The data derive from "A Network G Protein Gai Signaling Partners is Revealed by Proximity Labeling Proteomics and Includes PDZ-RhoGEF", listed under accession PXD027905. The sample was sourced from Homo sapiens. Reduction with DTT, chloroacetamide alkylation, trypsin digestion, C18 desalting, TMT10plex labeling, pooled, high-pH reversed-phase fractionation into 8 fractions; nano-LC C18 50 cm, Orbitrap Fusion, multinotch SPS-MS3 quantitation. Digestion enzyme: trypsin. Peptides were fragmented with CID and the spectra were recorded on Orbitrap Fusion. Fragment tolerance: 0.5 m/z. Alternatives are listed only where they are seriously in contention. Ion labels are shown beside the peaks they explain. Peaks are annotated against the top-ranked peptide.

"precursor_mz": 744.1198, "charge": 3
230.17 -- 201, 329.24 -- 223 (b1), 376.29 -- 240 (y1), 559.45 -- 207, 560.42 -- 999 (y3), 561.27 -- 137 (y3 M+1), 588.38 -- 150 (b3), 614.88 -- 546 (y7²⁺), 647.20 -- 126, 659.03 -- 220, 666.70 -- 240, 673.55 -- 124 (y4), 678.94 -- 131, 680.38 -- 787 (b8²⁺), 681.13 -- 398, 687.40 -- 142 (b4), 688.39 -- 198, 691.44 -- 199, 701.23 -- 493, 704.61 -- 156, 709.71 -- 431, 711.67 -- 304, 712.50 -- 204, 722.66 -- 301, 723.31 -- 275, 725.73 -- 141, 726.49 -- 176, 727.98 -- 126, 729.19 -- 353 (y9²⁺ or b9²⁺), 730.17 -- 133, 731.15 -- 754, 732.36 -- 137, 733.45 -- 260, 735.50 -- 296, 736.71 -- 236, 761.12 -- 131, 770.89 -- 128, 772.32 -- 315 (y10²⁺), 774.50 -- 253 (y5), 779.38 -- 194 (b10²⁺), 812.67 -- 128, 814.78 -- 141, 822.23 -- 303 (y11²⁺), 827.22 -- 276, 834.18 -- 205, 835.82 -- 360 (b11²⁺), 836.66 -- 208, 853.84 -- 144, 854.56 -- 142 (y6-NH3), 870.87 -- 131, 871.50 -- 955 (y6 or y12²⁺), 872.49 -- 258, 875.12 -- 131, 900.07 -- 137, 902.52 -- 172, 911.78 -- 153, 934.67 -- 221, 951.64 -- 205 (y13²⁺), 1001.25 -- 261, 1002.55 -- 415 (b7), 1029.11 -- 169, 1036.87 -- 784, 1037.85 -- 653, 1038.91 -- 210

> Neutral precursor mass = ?
Taking the proton mass 1.00728 off the m/z and then multiplying by 3 gives 2229.338 Da.

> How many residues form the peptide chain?
It has 14 residues.

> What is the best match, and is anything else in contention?
[+229.1629]-VC[+57.0215]VVSVEK[+229.1629]PTLPSK[+229.1629] (firm, 99%)

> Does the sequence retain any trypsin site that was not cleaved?
There are none.

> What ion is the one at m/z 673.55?
The signal at m/z 673.55 corresponds to y4, namely the last 4 residues (LPSK), charge 1+.

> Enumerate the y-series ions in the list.
y1, y3, y4, y5, y7, y10, y11 and y13.